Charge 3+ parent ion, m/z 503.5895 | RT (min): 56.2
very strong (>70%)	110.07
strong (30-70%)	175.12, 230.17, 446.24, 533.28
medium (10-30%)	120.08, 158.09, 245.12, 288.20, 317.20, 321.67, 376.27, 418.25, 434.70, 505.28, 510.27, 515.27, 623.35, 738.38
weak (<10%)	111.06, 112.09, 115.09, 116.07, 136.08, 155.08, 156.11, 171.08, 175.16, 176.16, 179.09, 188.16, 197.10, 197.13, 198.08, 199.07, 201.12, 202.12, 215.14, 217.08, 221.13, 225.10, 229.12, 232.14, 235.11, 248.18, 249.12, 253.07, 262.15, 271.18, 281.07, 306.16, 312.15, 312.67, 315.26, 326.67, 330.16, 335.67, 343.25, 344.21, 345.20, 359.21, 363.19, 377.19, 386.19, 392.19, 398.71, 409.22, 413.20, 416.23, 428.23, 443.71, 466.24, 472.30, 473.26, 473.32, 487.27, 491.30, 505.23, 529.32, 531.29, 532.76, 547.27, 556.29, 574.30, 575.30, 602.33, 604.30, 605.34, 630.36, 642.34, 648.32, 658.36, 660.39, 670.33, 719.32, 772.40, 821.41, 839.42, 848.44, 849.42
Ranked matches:
* [TMT6plex]-SESHTDLTFSR: 0.99
Calculated mass: 1507.7470 Da; Bonds covered: 10 of 10; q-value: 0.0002; Species: Homo sapiens; Precursor neutral mass: 1507.747 Da
Marked peaks: imm(H) at 110.07; imm(R-NH3) at 112.09; imm(F) at 120.08; y1-NH3 at 158.09; y1 at 175.12; int. SH-CO at 197.10; int. LT-H2O at 197.13; int. ES-H2O at 199.07; int. DL-CO at 201.12; int. LT at 215.14; int. ES at 217.08; int. TF-CO at 221.13; int. SH at 225.10; int. DL at 229.12; intact tag at 230.17; int. FS at 235.11; y2-NH3 at 245.12; int. TF at 249.12; y2 at 262.15; int. TDL-H2O at 312.15; b1 at 317.20; b4-H2O²⁺ at 326.67; int. TDL at 330.16; b4²⁺ at 335.67; b5-H2O²⁺ at 377.19; b5²⁺ at 386.19; y3-NH3 at 392.19; y3 at 409.22; a2 at 418.25; b2-H2O at 428.23; b6-H2O²⁺ at 434.70; b6²⁺ at 443.71; b2 at 446.24; a3 at 505.28; y4 at 510.27; b3-H2O at 515.27; b3 at 533.28; y5-H2O at 605.34; y5 at 623.35; a4 at 642.34; b4 at 670.33; y6 at 738.38; y7-H2O at 821.41; y7 at 839.42

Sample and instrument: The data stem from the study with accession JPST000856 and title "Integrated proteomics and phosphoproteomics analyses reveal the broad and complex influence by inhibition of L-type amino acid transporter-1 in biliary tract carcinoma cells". Species of origin: Homo sapiens. Sample details: strain: KKU-213; material: biliary tract cancer cells; extract: whole proteome. The proteins underwent trypsin digestion. The instrument was Q Exactive.